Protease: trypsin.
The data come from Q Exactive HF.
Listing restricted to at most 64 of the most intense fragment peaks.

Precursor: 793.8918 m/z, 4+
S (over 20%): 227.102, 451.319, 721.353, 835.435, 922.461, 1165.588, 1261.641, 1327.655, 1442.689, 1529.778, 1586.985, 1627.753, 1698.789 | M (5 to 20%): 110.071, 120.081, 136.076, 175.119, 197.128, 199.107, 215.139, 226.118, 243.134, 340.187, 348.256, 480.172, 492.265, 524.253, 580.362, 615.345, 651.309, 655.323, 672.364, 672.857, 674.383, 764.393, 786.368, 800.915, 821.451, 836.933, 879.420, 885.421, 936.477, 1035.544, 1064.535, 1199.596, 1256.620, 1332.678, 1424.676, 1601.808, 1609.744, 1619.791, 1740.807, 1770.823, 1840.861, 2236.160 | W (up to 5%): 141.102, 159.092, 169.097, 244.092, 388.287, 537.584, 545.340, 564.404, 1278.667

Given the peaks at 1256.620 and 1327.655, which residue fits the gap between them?
The residue mass of alanine (A) is 71.037, which matches the gap of 71.035.

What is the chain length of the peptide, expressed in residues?
It contains 27 residues.

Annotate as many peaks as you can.
175.119 y1, 651.309 y5, 764.393 y6, 835.435 y7, 922.461 y8, 1035.544 y9, 1261.641 y11, 1332.678 y12, 492.265 b5++, 1199.596 b7, 1256.620 b8, 1327.655 b9, 721.353 b10++, 1627.753 b12, 1698.789 b13, 885.421 b14++, 1840.861 b15, 615.345 b9-H3PO4++, 655.323 b9-H2O++, 1424.676 b10-NH3, 672.364 b10-H3PO4++, 1529.778 b12-H3PO4, 1609.744 b12-H2O, 800.915 b13-H3PO4++, 141.102 int. AP-CO, 169.097 int. AP, 199.107 int. PE-CO, 215.139 int. LE-CO, 227.102 int. PE, 243.134 int. LE, 244.092 int. NE, 340.187 int. PEL, 120.081 imm F

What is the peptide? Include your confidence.
(tmtpro)-RLS(ph)LESEGANEGAAAAPELSALEEAFR (fairly confident) or (tmtpro)-RLSLES(ph)EGANEGAAAAPELSALEEAFR (doubtful)
The site of the modification is ambiguous.

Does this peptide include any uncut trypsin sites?
The peptide has 1, after R1.

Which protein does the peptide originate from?
Tubulin polymerization-promoting protein (Tppp, D3ZQL7), residues 29 to 55.

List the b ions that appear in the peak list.
b5, b7, b8, b9, b10, b12, b13, b14 and b15.